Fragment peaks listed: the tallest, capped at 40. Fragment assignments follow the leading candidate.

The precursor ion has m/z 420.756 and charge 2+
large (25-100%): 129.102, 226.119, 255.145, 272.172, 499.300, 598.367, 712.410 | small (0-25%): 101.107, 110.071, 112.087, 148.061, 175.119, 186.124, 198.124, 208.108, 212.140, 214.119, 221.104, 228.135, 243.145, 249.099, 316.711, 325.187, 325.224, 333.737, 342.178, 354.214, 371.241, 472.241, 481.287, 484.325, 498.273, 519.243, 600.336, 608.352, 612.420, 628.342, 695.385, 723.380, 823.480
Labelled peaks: a1 = 101.107, immonium R-NH3 = 112.087, y1 = 175.119, NV-CO internal = 186.124, NV internal = 214.119, b2-NH3 = 226.119, VQ internal = 228.135, b2 = 243.145, y2-NH3 = 255.145, y2 = 272.172, b3-NH3 = 325.187, NVQ internal = 342.178, y3-NH3 = 354.214, y3 = 371.241, y4-H2O = 481.287, y4 = 499.300, y5 = 598.367, y6-NH3 = 695.385, y6 = 712.410
Assignment: KNVQVPR - 99%
Calculated mass: 839.4977 Da
Intensity explained: 63%
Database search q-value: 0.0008
Neutral mass: 839.497 Da

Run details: Species of origin: Caenorhabditis elegans. Sample conditions: strain: syp-4::ha(ie29); gfp::cosa-1(meIs8); genotype: HA-tagged SYP-4, GFP-tagged COSA-1; material: meiotic nuclei from germline; time: young adult (48 hours after L1); medium: peptone-enriched nematode growth medium with E. coli OP50; treatment: bait: anti-HA antibody (SYP-4::HA); extract: anti-HA immunoprecipitation, in-gel digestion. The protein sample was treated with chymotrypsin for digestion.